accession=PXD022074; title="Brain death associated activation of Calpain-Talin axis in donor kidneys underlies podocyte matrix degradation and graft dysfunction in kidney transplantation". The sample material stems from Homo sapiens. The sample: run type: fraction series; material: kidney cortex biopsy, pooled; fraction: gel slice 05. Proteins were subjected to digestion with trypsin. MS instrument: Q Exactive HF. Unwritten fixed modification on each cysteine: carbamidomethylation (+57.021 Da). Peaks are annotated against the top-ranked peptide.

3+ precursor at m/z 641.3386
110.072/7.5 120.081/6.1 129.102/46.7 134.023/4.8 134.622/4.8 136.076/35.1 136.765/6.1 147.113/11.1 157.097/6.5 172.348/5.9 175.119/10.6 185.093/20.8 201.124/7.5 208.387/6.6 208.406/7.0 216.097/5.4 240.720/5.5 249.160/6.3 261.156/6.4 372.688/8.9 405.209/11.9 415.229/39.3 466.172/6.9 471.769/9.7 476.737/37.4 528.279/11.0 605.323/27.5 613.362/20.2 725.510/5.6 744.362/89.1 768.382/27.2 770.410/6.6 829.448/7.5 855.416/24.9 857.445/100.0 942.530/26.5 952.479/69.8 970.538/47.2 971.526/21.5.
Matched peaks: y1-H2O at 129.102; Imm-Y at 136.076; y1 at 147.113; internal-PS-CO at 157.097; internal-PS at 185.093; b2 at 201.124; y2 at 261.156; b7++ at 372.688; y4 at 405.209; y9++ at 476.737; y6 at 605.323; b7 at 744.362; y7 at 768.382; a8 at 829.448; y8 at 855.416; b8 at 857.445; a9 at 942.530; y9 at 952.479; b9 at 970.538
Candidates:
1. LSGSRQDLIPSYSLGSNK, probability 99%
Calculated mass: 1920.9905 Da | Matched intensity: 76% | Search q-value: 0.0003 | Measured neutral mass: 1920.994 Da | Order not fixed by the main ion series: L1-S2, G3-D7, S13-L14, G15-S16